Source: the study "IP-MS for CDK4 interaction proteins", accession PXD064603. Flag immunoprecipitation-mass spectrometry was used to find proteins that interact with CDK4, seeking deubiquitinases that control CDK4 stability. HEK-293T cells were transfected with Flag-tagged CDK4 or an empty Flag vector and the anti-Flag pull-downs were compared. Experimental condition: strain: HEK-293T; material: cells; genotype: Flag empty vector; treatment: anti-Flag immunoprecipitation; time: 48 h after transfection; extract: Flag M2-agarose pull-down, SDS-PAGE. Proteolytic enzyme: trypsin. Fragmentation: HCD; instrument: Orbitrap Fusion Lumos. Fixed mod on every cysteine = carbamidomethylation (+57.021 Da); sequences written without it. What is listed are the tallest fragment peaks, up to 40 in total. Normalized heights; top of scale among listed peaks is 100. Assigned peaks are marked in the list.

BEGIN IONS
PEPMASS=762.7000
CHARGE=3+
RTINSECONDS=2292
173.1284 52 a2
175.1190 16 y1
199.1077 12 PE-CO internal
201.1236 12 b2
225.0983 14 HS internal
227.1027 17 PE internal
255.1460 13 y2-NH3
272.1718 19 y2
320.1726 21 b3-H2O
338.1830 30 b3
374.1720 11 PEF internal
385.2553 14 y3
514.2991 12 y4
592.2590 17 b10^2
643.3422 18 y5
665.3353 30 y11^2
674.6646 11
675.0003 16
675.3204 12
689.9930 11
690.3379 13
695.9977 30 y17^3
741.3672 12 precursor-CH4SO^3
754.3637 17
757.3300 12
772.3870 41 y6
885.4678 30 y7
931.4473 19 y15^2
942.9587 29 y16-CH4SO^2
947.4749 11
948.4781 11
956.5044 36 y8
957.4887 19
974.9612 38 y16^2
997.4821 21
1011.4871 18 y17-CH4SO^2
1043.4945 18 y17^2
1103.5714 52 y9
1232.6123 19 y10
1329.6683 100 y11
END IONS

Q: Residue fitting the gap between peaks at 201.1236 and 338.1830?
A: The gap equals 137.0594 and corresponds to histidine (H), which has a residue mass of 137.0589.

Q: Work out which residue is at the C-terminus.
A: Arginine, symbol R.

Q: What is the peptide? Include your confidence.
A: SIHSFM(ox)THPEFAIEEELPR - 0.99